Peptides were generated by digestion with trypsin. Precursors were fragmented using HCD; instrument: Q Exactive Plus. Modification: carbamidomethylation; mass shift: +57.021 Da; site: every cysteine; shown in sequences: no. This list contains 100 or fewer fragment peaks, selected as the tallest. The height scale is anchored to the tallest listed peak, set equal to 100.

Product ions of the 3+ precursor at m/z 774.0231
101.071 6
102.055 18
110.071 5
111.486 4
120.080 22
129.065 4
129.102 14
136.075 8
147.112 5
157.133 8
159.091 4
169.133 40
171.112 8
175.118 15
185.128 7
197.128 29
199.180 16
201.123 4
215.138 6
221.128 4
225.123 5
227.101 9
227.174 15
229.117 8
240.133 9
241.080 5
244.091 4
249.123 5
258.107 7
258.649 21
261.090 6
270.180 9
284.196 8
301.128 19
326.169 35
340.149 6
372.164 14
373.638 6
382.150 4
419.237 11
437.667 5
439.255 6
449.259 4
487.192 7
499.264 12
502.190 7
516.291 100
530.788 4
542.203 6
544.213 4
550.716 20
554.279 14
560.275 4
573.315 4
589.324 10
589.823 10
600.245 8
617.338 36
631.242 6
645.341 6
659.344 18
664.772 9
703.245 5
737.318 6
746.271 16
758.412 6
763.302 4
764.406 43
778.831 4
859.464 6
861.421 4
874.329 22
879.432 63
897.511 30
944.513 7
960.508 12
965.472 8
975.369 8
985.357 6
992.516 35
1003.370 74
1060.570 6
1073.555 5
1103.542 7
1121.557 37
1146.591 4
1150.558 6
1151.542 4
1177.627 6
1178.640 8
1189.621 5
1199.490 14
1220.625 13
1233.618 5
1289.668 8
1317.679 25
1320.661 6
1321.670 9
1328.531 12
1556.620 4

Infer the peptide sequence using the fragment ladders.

The precursor is at m/z 774.0231, its charge is 3+, and its neutral mass is 2319.047 Da.

y-ion series, C-terminus onward, starting at 19.018 (water plus a proton):
y1 175.118: +156.100 = R
y3 419.237: +244.119 = a gap, perhaps F + P, or L/I + M
y4 516.291: +97.054 = P
y5 617.338: +101.047 = T
y6 764.406: +147.068 = F
y7 879.432: +115.026 = D
y8 992.516: +113.084 = L/I
y9 1121.557: +129.041 = E
y10 1220.625: +99.068 = V
y11 1317.679: +97.054 = P
Remaining mass between the last y ion and MH+: 1002.38 = an open gap

b series, read from the N-terminus, beginning at a proton (1.007):
b2 301.128: +300.121 = a gap, perhaps H + Y, or N + W
b3 372.164: +71.036 = A
b4 487.192: +115.028 = perhaps D
b5 544.213: +57.021 = G
b6 631.242: +87.029 = S
b7 746.271: +115.029 = D
b8 874.329: +128.058 = Q
b9 1003.370: +129.041 = E
b11 1199.490: +196.120 = a gap, perhaps P + V
b12 1328.531: +129.041 = E

Together the steps give <gap 300.121>A<gap 115.028>GSDQEPVELDFTP<gap 244.119>R, with each open stretch written as its mass. L = Leu or Ile.

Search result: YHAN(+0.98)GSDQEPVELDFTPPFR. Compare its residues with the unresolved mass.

- YH: calculated 300.122, observed 300.121
- N(+0.98): calculated 115.027, observed 115.028
- PF: calculated 244.121, observed 244.119
Whole peptide: calculated 2319.044 Da, measured 2319.047.

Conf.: 0.99
Annotation:
m/z 175.118: y1
m/z 419.237: y3
m/z 516.291: y4
m/z 258.649: y4^2
m/z 617.338: y5
m/z 764.406: y6
m/z 879.432: y7
m/z 992.516: y8
m/z 1121.557: y9
m/z 1220.625: y10
m/z 1317.679: y11
m/z 659.344: y11^2
m/z 301.128: b2
m/z 372.164: b3
m/z 487.192: b4
m/z 544.213: b5
m/z 631.242: b6
m/z 746.271: b7
m/z 373.638: b7^2
m/z 874.329: b8
m/z 437.667: b8^2
m/z 1003.370: b9
m/z 502.190: b9^2
m/z 550.716: b10^2
m/z 1199.490: b11
m/z 600.245: b11^2
m/z 1328.531: b12
m/z 664.772: b12^2
m/z 778.831: b14^2
m/z 499.264: y4-17
m/z 861.421: y7-18
m/z 1103.542: y9-18
m/z 985.357: b9-18
m/z 542.203: b10-17^2
m/z 975.369: a9
m/z 169.133: internal PV-28
m/z 197.128: internal PV
m/z 201.123: internal VE-28
m/z 221.128: internal FT-28
m/z 227.101: internal EP
m/z 229.117: internal VE
m/z 244.091: internal DQ
m/z 249.123: internal FT
m/z 258.107: internal QE
m/z 326.169: internal EPV
m/z 439.255: internal PVEL
m/z 554.279: internal PVELD
m/z 101.071: Imm-Q
m/z 102.055: Imm-E
m/z 110.071: Imm-H
m/z 120.080: Imm-F
m/z 136.075: Imm-Y